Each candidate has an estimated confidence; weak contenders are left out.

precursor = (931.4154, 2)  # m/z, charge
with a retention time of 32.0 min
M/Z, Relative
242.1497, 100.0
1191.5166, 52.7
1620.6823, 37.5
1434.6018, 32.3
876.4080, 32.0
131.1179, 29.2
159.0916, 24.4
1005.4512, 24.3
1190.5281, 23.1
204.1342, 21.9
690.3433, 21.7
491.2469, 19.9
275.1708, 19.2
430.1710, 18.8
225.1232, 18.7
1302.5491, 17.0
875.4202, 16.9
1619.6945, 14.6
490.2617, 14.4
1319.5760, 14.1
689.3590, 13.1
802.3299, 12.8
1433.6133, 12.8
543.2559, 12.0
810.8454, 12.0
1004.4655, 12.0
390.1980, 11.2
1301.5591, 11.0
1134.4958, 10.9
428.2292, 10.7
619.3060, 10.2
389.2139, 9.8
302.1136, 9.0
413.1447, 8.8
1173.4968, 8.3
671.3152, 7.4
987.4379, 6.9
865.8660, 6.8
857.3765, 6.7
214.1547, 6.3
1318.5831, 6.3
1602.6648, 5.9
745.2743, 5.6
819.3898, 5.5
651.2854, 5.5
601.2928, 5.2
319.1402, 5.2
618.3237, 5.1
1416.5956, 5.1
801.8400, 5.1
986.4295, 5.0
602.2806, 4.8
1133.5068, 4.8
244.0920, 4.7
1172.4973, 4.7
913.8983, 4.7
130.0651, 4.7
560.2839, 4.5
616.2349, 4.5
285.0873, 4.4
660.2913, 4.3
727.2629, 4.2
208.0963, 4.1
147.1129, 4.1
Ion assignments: b2 242.1497, y12 1191.5166, y15 1620.6823, y14 1434.6018, y9 876.4080, W immonium 159.0916, y10 1005.4512, y2 204.1342, y7 690.3433, y5 491.2469, y3 275.1708, int(QWD) 430.1710, b2-NH3 225.1232, y13-NH3 1302.5491, y13 1319.5760, y15-NH3++ 802.3299, b4 543.2559, y15++ 810.8454, y4 390.1980, y13-H2O 1301.5591, y11 1134.4958, b3 428.2292, y6 619.3060, int(WD) 302.1136, y12-H2O 1173.4968, b5 671.3152, y10-H2O 987.4379, y16-H2O++ 865.8660, b7 857.3765, a2 214.1547, y15-H2O 1602.6648, y8 819.3898, y13-H2O++ 651.2854, y6-H2O 601.2928, y14-H2O 1416.5956, y15-H2O++ 801.8400, b8 986.4295, y6-NH3 602.2806, int(DQ) 244.0920, b10 1172.4973, y13++ 660.2913, y1 147.1129
ID: LQWDQGEEGEAQTN(deam)AGK (prob. 95%)
Modified residues: deamidation on N14
Bonds covered: 15 of 16
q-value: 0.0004
Source protein: Outer membrane porin (Pden_2763, A1B5Q3)
Organism: Paracoccus denitrificans
Order not fixed by the main ion series: L1-Q2

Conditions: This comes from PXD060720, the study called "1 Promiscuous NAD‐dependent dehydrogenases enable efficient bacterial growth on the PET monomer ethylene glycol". Organism of origin: Paracoccus denitrificans SD1. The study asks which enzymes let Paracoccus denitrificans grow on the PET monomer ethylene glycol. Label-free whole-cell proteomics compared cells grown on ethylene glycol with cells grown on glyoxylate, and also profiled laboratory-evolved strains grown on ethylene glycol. Digestion protease: trypsin. MS2 spectra: HCD, acquired on Orbitrap Exploris 480.